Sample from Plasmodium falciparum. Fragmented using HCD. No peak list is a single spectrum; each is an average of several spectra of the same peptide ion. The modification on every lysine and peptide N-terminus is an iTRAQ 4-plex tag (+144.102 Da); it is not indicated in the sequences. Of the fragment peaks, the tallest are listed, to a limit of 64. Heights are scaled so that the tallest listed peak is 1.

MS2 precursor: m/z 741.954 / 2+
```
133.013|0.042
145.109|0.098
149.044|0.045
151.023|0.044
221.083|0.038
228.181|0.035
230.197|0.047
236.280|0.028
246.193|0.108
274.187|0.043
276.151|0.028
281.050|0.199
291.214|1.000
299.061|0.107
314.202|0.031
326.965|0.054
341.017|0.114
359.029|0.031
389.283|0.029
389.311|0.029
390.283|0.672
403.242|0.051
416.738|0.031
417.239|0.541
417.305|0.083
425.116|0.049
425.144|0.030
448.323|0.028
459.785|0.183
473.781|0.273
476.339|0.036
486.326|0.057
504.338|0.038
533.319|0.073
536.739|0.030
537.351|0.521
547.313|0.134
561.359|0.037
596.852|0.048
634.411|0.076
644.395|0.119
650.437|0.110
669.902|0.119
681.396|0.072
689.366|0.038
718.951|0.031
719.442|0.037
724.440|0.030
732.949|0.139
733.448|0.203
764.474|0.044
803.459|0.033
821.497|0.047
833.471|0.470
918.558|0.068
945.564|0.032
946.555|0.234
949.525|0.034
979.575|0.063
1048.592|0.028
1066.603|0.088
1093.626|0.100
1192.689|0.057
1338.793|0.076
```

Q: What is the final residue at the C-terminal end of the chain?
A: K (lysine).

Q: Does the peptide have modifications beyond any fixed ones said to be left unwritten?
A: Nope.

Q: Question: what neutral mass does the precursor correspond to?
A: Result 1481.893 Da; calc: (m/z − 1.00728) × 2.

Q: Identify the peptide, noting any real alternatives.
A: {"KSGTGNIFVK": "99%"}

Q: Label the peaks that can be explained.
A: y1 291.214; y2 390.283; b6^2 417.239; y3 537.351; b6 833.471; b7^2 473.781; b7 946.555; precursor-NH3^2 733.448; precursor-H2O^2 732.949; b8^2 547.313; b4-H2O 644.395; y4 650.437; b8 1093.626; intact tag 145.109; y9 1066.603; b1 417.305; a7 918.558; y8 979.575; b2-H2O 486.326; b9 1192.689; b9^2 596.852; y6 821.497; y5 764.474; y1-NH3 274.187; b2 504.338; b3 561.359; a2 476.339; a1 389.311; y9-H2O 1048.592

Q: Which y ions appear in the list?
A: y1, y2, y3, y4, y5, y6, y8 and y9.

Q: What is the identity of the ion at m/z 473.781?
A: For m/z 473.781, the assignment is b7^2: the first 7 residues (KSGTGNI), charge 2+.